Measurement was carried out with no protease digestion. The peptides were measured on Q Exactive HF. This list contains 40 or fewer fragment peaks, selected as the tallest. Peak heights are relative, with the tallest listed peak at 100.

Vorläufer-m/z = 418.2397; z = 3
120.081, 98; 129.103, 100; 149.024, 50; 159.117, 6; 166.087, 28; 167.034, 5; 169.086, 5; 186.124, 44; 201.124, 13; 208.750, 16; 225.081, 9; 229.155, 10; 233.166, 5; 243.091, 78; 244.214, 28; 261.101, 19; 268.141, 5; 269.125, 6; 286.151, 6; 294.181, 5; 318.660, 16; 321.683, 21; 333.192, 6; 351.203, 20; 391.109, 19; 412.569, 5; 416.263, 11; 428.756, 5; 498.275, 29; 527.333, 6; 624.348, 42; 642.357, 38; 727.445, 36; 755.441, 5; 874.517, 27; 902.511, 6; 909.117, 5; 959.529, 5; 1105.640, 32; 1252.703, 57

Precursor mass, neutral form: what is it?
(m/z − 1.00728) × 3 = 1251.697 Da.

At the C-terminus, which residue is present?
The residue is phenylalanine (F).

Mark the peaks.
y1 166.087, y2 294.181, y3 351.203, y4 498.275, b2 286.151, b4 527.333, b5 642.357, b5 2+ 321.683, b6 755.441, b7 902.511, b8 959.529, y3-H2O 333.192, b2-H2O 268.141, b2-NH3 269.125, b5-H2O 624.348, a6 727.445, a7 874.517, prec-NH3 3+ 412.569, prec 1252.703, immonium F 120.081

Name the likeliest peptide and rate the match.
ERLKDLFGKF
How sure: secure
Lower-ranked matches: nothing close

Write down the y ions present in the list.
y1, y2, y3 and y4.

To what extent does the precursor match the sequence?
The deviation from the calculated m/z of 418.2398 is -0.2 ppm.

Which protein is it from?
Polyadenylate-binding protein 1 (PABPC1, P11940), residues 205 to 214 (shared; other genes: 1).

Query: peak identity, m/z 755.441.
m/z 755.441 is identified as b6, representing the first 6 residues (ERLKDL), charge 1+.